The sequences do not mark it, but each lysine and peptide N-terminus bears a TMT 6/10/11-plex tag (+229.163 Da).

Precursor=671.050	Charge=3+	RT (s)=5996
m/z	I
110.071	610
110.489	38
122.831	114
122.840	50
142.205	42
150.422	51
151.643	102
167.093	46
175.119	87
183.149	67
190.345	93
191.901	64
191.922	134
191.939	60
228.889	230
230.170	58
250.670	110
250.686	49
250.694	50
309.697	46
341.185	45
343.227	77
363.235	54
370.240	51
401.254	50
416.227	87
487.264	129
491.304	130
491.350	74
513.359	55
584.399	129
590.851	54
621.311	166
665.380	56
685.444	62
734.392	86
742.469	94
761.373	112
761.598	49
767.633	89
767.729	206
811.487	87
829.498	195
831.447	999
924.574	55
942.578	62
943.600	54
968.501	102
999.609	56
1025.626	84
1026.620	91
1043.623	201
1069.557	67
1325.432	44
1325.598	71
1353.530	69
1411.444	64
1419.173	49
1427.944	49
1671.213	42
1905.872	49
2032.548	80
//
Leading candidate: VALATGSLTHPINGQFR, probability 99%
Elemental formula: C87[13C]4H148N25[15N]O25
Share of listed intensity explained: 53%
Cleavages seen: 11 of 16
Residues the ladder does not order: V1-L3, N13-F16
Ions assigned: [(831.447, "y7"), (110.071, "immonium H"), (1043.623, "b9"), (829.498, "b7"), (621.311, "y5"), (584.399, "b4"), (968.501, "y8"), (742.469, "b6"), (1026.620, "b9-H2O 13C"), (811.487, "b7-H2O"), (416.227, "y7^2"), (175.119, "y1"), (734.392, "y6"), (1025.626, "b9-H2O"), (1069.557, "y9"), (685.444, "b5"), (942.578, "b8"), (230.170, "intact tag"), (665.380, "prec-NH3^3"), (513.359, "b3"), (924.574, "b8-H2O"), (590.851, "b10^2")]

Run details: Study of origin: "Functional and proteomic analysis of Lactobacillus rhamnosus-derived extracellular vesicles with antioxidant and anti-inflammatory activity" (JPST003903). The sample comes from Lacticaseibacillus rhamnosus. Protease: trypsin. The spectra were recorded with HCD fragmentation.